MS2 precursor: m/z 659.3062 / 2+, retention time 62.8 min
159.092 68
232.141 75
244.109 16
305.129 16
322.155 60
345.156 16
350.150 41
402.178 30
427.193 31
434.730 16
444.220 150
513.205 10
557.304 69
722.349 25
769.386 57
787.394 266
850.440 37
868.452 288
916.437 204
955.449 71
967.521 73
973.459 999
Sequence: TGWGEETLPDGR (confidence 99%)
Mods: none
Molecular formula: C56H84N16O21
Bond coverage: 6 of 11
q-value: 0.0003
Source protein: Tubulointerstitial nephritis antigen-like (TINAGL1, Q9GZM7)
Position in protein: 405-416
Species: Homo sapiens
Measured neutral mass: 1316.598 Da
Cleavage: one end was not made by the enzyme
Ions assigned:
* 232.141 = y2
* 444.220 = y4
* 557.304 = y5
* 787.394 = y7
* 916.437 = y8
* 973.459 = y9
* 345.156 = b3
* 402.178 = b4
* 427.193 = y4-NH3
* 769.386 = y7-H2O
* 955.449 = y9-H2O
* 513.205 = b5-H2O
* 244.109 = internal GW
* 159.092 = imm(W)

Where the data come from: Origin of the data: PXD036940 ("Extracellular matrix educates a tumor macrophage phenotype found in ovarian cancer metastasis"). Material from Homo sapiens was analysed. Decellularized tissue sections; ECM enriched, solubilized in 8 M urea, reduced, alkylated, Lys-C and trypsin digested; label-free nanoUPLC-MS/MS (Orbitrap), Mascot search. Conditions of this sample: clinical group: ovarian cancer metastasis; extract: ECM enrichment, urea solubilization, trypsin digest. Protease: trypsin. For these measurements the instrument was Q Exactive.